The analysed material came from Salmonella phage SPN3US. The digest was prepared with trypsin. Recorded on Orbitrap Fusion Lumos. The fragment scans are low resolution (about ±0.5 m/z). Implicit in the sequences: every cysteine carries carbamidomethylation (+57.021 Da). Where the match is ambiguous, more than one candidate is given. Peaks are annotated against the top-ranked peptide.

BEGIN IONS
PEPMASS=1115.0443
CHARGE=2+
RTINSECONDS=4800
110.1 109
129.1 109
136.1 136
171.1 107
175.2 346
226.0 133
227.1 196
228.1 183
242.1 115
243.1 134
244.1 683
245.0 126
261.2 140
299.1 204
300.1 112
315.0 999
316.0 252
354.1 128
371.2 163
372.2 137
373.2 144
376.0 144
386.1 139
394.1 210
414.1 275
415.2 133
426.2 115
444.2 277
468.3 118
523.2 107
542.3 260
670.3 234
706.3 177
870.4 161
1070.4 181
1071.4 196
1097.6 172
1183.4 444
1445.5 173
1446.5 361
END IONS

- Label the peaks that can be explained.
  175.2 [y1]; 670.3 [y5]; 870.4 [y7]; 1070.4 [y9]; 1445.5 [y12]; 244.1 [b2]; 315.0 [b3]; 414.1 [b4]; 226.0 [b2-H2O]; 227.1 [b2-NH3]; 386.1 [a4]; 542.3 [y4 or b5]; 136.1 [immonium Y]

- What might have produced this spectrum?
  DQAVQLEPYDTVTVQGFYR [99%]

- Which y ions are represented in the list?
  y1, y5, y7, y9 and y12.